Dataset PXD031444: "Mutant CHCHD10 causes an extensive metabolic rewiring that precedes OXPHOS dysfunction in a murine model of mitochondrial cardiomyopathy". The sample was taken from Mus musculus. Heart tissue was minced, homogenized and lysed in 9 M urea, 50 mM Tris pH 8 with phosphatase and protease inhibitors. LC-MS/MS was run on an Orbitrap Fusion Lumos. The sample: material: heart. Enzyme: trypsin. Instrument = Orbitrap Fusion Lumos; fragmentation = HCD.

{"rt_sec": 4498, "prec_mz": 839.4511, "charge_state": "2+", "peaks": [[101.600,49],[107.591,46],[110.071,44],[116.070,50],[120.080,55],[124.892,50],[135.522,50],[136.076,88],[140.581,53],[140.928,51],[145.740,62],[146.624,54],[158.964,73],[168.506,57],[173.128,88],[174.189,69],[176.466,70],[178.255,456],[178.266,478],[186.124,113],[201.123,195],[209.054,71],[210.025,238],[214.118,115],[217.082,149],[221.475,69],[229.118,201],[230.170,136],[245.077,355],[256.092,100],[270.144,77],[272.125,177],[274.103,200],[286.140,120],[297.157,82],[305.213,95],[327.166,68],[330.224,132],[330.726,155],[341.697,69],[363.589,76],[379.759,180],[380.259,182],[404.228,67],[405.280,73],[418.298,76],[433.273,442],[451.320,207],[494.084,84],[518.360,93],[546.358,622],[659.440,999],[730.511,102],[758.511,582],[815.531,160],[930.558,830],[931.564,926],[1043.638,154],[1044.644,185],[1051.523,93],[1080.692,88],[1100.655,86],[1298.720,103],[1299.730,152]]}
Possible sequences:
#1 [+304.2071]-QILVGDIGDTVED, probability 0.99
Error: +5.0 ppm
Bonds covered: 8 of 12
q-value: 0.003
Species: Mus musculus
Neutral mass: 1676.888 Da
Termini: one end was not made by the enzyme
Peak labels:
b1: 433.273
b2: 546.358
b3: 659.440
b4: 758.511
b5: 815.531
b6: 930.558
b7: 1043.638
b8: 1100.655
y2-H2O: 245.077
b10-H2O: 1298.720
a1: 405.280
a2: 518.360
a4: 730.511
internal TV-CO: 173.128
internal TV: 201.123
internal DT: 217.082
internal DI: 229.118
internal GDT-H2O: 256.092
internal VGD: 272.125
internal GDT: 274.103
internal GDI: 286.140
intact tag: 305.213
b6 M+1: 931.564
b7 M+1: 1044.644
b10-H2O M+1: 1299.730